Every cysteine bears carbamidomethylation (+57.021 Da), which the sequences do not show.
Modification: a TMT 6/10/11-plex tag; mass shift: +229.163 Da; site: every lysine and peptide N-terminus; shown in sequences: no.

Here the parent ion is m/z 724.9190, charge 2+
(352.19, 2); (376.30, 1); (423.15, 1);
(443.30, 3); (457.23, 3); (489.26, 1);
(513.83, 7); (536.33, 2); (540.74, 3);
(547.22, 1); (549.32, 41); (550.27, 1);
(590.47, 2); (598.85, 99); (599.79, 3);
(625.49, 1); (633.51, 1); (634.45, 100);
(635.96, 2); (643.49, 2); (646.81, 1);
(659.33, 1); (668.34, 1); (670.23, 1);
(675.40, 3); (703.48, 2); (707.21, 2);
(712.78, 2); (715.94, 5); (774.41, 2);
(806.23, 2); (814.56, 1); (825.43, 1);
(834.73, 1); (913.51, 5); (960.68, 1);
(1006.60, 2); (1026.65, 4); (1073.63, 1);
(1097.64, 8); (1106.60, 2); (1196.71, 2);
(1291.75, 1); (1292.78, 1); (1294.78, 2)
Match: NVSLGNVLAVAY - 0.90
Chemical formula: C63[13C]4H110N15[15N]O19; Monoisotopic mass: 1447.8238 Da; Error: -0.2 ppm; Intensity explained: 9%; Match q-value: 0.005; Taxon: Homo sapiens; Termini: one end was not made by the enzyme; Order not fixed by the main ion series: N1-V2, S3-V7, A11-Y12
Fragment assignments:
y3 352.19
b2 443.30
y5 536.33
parent-H2O^2 715.94
b7 913.51
b8 1026.65
b9 1097.64
b10 1196.71

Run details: The material is from Homo sapiens. Conditions of this sample: fraction: 17. Digestion: trypsin. How were the spectra acquired? On Orbitrap Fusion Lumos, using CID. Fragments were measured at unit resolution, so match them within 0.5 m/z.